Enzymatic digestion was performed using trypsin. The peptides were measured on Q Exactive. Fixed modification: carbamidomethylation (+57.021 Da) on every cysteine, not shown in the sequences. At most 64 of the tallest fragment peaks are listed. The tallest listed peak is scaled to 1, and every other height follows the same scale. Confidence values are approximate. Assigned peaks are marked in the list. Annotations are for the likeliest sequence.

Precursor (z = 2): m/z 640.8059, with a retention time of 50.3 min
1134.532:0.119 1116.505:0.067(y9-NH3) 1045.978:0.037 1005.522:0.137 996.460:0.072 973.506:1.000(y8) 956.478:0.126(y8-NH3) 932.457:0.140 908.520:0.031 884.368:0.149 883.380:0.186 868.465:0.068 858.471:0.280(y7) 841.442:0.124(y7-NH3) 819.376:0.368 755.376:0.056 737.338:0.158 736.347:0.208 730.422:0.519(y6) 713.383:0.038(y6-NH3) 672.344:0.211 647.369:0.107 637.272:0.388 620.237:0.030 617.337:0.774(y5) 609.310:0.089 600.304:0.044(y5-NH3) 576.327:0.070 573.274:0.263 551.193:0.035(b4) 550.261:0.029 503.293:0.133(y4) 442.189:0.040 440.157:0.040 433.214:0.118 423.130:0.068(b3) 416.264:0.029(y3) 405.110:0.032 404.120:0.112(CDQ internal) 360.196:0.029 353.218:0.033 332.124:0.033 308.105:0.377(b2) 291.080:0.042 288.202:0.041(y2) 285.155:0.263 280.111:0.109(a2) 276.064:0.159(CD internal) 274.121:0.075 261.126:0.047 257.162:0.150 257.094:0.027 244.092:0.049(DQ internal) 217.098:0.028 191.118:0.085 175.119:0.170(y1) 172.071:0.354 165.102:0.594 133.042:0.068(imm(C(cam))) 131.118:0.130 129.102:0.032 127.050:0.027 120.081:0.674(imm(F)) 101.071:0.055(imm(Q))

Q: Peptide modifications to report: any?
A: None to report.

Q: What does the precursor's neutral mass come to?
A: 1279.597 Da, where the mass equals 2 times (m/z − 1.00728).

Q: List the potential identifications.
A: FCDQINSQLR (99%)
Likely co-fragmented peptide: GNILM[+15.9949]VGM[+15.9949]GGSGR, charge 2, m/z 640.81; its peaks: b2 172.07, b3 285.16, y5 433.21, y7 637.27, y9 883.38, y10 996.46